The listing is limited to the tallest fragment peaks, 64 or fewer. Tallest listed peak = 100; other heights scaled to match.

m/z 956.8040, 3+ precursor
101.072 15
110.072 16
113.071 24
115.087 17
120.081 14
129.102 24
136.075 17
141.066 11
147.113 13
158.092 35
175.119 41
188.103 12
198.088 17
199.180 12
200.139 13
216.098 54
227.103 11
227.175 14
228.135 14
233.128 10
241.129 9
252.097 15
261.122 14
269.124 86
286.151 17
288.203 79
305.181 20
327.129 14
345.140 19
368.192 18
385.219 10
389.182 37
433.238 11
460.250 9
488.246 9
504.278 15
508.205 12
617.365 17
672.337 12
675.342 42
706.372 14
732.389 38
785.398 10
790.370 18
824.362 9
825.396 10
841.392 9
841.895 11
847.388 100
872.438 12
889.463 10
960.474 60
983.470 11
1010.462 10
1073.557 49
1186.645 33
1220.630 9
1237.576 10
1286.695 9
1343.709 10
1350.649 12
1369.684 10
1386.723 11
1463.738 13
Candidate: NTEYFNQLKDN[Deamidated]SNIILLGDSQGDLR
Reliability: 0.45
Alternative assignments: NTEYFNQLKDNSN[Deamidated]IILLGDSQGDLR, 0.40; NTEYFN[Deamidated]QLKDNSNIILLGDSQGDLR, 0.05
The peaks do not settle the modification site.
From protein: Cytosolic 5'-nucleotidase 3A (NT5C3A, Q9H0P0) | Protein positions: 259-283 | Organism: Homo sapiens | Neutral mass: 2867.390 Da
Annotated peaks (top candidate):
- 101.072: imm. Q
- 120.081: imm. F
- 136.075: imm. Y
- 158.092: y1-NH3
- 175.119: y1
- 188.103: a2
- 198.088: b2-H2O
- 199.180: internal II-CO
- 200.139: internal NI-CO
- 216.098: b2
- 227.175: internal II
- 228.135: internal NI
- 288.203: y2
- 327.129: b3-H2O
- 345.140: b3
- 385.219: y3-H2O
- 460.250: y4
- 508.205: b4
- 675.342: y6
- 790.370: y7
- 847.388: y8
- 960.474: y9
- 1010.462: b8
- 1073.557: y10
- 1186.645: y11

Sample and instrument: The biological source of the sample is Homo sapiens. Sample details: material: colon tissue; method: LC-MS/MS, Q Exactive HF. Digestion: trypsin. The data were collected using HCD fragmentation.